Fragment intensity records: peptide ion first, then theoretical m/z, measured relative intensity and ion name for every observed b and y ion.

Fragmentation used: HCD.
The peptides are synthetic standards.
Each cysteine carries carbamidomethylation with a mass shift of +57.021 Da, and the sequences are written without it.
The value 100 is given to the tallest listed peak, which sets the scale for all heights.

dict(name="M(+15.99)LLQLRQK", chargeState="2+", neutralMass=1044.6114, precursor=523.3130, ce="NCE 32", peak_mz=np.array([147.113, 261.127, 275.171, 336.711, 374.211, 386.231, 393.253, 431.272, 449.795, 502.269, 544.357, 615.353, 672.415, 771.455, 785.499, 898.583]), int=np.array([9, 46, 4, 3, 39, 1, 25, 21, 11, 5, 36, 1, 83, 6, 100, 14]), ann=["y1", "b2", "y2", "y5^2", "b3", "b6^2", "y6^2", "y3", "y7^2", "b4", "y4", "b5", "y5", "b6", "y6", "y7"])

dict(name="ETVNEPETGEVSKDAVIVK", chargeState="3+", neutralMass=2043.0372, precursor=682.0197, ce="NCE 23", peak_mz=np.array([147.113, 231.098, 246.181, 330.166, 430.266, 444.209, 479.800, 529.371, 572.832, 573.251, 623.356, 644.398, 687.877, 736.404, 800.925, 857.947, 859.525, 907.481, 958.005]), int=np.array([1, 3, 1, 1, 1, 1, 1, 1, 3, 3, 4, 1, 4, 100, 17, 32, 1, 15, 1]), ann=["y1", "b2", "y2", "b3", "y8^2", "b4", "y9^2", "y5", "y11^2", "b5", "y12^2", "y6", "y13^2", "y14^2", "y15^2", "y16^2", "y8", "y17^2", "y18^2"])

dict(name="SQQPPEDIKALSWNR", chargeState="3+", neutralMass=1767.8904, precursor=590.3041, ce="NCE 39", peak_mz=np.array([175.119, 216.098, 289.162, 344.156, 437.748, 475.241, 494.290, 551.804, 562.273, 616.325, 664.852, 675.357, 713.378, 746.394, 874.489, 987.573, 1102.600, 1231.643, 1328.696]), int=np.array([62, 85, 7, 16, 8, 16, 6, 7, 44, 9, 42, 47, 59, 100, 60, 29, 19, 14, 40]), ann=["y1", "b2", "y2", "b3", "y7^2", "y3", "y8^2", "y9^2", "y4", "y10^2", "y11^2", "y5", "y12^2", "y6", "y7", "y8", "y9", "y10", "y11"])

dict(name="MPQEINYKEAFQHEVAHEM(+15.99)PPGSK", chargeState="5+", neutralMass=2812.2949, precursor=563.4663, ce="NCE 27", peak_mz=np.array([147.113, 229.101, 234.145, 243.140, 381.179, 388.219, 445.543, 449.708, 485.272, 486.202, 502.747, 534.761, 537.252, 539.589, 560.931, 567.268, 582.603, 599.282, 599.286, 603.946, 632.307, 639.305, 646.644, 667.812, 676.321, 700.998, 713.329, 731.841, 739.013, 740.350, 761.350, 776.707, 805.375, 819.722, 840.894, 862.408, 905.415, 969.446, 969.462]), int=np.array([5, 4, 1, 2, 3, 4, 6, 3, 13, 2, 3, 7, 100, 4, 3, 2, 4, 11, 11, 9, 6, 3, 5, 20, 4, 3, 3, 2, 6, 2, 5, 5, 3, 8, 3, 6, 3, 2, 2]), ann=["y1", "b2", "y2", "y5^2", "y7^2", "y4", "y12^3", "y8^2", "y5", "b4", "b8^2", "y10^2", "y14^3", "b13^3", "y15^3", "b9^2", "b14^3", "y11^2", "b5", "y16^3", "y6", "b16^3", "y17^3", "y12^2", "b11^2", "y18^3", "b6", "y13^2", "y19^3", "b12^2", "y7", "y20^3", "y14^2", "y21^3", "y15^2", "y22^3", "y16^2", "y9", "y17^2"])

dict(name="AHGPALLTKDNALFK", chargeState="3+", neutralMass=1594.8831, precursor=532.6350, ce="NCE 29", peak_mz=np.array([147.113, 209.103, 266.125, 274.153, 294.181, 381.219, 407.265, 418.237, 434.215, 468.761, 478.302, 502.780, 525.303, 547.299, 559.801, 581.845, 592.345, 595.320, 617.364, 651.862, 660.383, 665.890, 694.401, 707.372, 725.396, 761.430, 762.930, 835.467, 936.515, 1049.599, 1162.683, 1233.720]), int=np.array([16, 66, 11, 1, 23, 2, 3, 6, 7, 10, 3, 2, 5, 28, 2, 5, 7, 7, 2, 5, 15, 13, 100, 23, 2, 5, 3, 15, 27, 11, 2, 2]), ann=["y1", "b2", "b3", "b6^2", "y2", "b8^2", "y3", "y7^2", "b5", "y8^2", "y4", "b10^2", "y9^2", "b6", "b11^2", "y10^2", "y5", "b12^2", "y11^2", "b13^2", "b7", "y12^2", "y13^2", "y6", "b14^2", "b8", "y14^2", "y7", "y8", "y9", "y10", "y11"])

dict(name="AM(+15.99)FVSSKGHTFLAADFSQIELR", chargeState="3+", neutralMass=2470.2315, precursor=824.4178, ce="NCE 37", peak_mz=np.array([175.119, 219.080, 288.203, 366.148, 531.755, 605.290, 745.420, 824.428, 892.489, 1007.516, 1078.553, 1149.590, 1262.674, 1409.742, 1510.790]), int=np.array([67, 100, 38, 46, 18, 19, 45, 70, 94, 60, 60, 90, 33, 28, 21]), ann=["y1", "b2", "y2", "b3", "b10^2", "b11^2", "y6", "y14^2", "y7", "y8", "y9", "y10", "y11", "y12", "y13"])

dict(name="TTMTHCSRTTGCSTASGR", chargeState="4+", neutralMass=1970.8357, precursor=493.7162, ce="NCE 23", peak_mz=np.array([195.608, 203.103, 232.140, 246.132, 289.648, 319.172, 390.210, 435.191, 465.525, 491.257, 513.225, 546.907, 577.273, 578.289, 590.587, 617.769, 624.270, 697.784, 700.804, 732.280, 741.300, 791.824]), int=np.array([8, 19, 8, 10, 3, 63, 100, 3, 2, 31, 17, 11, 4, 17, 84, 10, 26, 46, 3, 37, 30, 16]), ann=["y4^2", "b2", "y2", "y5^2", "y6^2", "y3", "y4", "b4", "b12^3", "y5", "y14^3", "y15^3", "y11^2", "y6", "y16^3", "b11^2", "y17^3", "b12^2", "y13^2", "b6", "b13^2", "b14^2"])

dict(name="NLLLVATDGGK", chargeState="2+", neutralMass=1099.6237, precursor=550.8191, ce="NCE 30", peak_mz=np.array([147.113, 228.134, 261.156, 341.218, 376.183, 454.302, 477.230, 548.267, 647.336, 760.420, 873.504]), int=np.array([23, 65, 20, 71, 10, 12, 15, 48, 79, 100, 98]), ann=["y1", "b2", "y3", "b3", "y4", "b4", "y5", "y6", "y7", "y8", "y9"])

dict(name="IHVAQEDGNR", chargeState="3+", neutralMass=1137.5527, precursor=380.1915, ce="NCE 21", peak_mz=np.array([173.595, 175.119, 211.132, 231.109, 251.150, 275.161, 289.162, 295.630, 339.682, 346.183, 350.219, 359.659, 397.196, 421.256, 461.210, 513.242, 549.314, 590.253, 678.357, 718.311, 793.384]), int=np.array([2, 9, 3, 9, 32, 15, 10, 2, 6, 100, 46, 1, 2, 54, 98, 1, 45, 49, 9, 1, 1]), ann=["y3^2", "y1", "b4^2", "y4^2", "b2", "b5^2", "y2", "y5^2", "b6^2", "y3", "b3", "y6^2", "b7^2", "b4", "y4", "y9^2", "b5", "y5", "b6", "y6", "b7"])